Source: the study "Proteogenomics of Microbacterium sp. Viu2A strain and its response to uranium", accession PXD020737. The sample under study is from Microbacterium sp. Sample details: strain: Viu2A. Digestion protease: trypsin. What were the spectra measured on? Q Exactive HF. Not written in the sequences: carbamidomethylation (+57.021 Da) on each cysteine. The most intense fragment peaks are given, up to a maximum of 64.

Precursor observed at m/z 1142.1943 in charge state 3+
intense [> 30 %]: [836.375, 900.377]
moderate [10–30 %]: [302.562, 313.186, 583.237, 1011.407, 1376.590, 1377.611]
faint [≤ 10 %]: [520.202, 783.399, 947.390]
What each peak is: 313.186 -> b3; 520.202 -> PGYSD internal; 583.237 -> y5; 836.375 -> y8-CH4SO; 900.377 -> y8; 1011.407 -> y9-NH3; 1376.590 -> b12
Ranking:
- QIAWNGLGYEEDPAGSLTLFSFQPGYSDSM[Oxidation]K (0.60)